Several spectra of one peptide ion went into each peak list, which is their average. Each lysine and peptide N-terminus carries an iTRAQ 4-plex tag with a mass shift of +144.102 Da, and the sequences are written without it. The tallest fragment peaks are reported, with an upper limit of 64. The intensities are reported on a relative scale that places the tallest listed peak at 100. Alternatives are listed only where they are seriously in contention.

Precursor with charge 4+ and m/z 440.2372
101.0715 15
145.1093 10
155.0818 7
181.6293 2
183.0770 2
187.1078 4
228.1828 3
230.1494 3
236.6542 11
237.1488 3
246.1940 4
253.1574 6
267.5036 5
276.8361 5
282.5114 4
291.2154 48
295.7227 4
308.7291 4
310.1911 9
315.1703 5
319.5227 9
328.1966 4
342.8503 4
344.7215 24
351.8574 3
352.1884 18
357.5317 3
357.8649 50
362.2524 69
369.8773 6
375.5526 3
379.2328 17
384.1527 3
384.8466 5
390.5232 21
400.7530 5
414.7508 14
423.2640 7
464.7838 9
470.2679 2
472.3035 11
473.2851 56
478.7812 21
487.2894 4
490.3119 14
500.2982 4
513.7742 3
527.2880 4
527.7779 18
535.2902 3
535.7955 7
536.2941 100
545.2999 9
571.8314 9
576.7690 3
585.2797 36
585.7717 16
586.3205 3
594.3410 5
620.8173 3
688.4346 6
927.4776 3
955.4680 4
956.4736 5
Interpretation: RKDS(+79.97)AQDVQAK
Reliability: 0.99
Monoisotopic mass: 1756.9198 Da | From protein: Protein flightless-1 homolog (Flii, Q9JJ28) | Order not shown by the fragments: R1-D3, S4-D7
Peak identities:
536.2941,b7-H3PO4++
362.2524,y2
473.2851,y3-NH3
291.2154,y1
585.2797,b7++
344.7215,b3++
390.5232,b7+++
478.7812,b6-H3PO4++
379.2328,b4-H3PO4++
585.7717,b7++ M+1
101.0715,imm. Q
490.3119,y3
414.7508,b5-H3PO4++
472.3035,y3-H2O
145.1093,intact tag
688.4346,b3
237.1488,y3-NH3++
576.7690,b7-NH3++
230.1494,b3+++
181.6293,y2++

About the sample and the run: The sample originates from Mus musculus. Fragmentation type: HCD.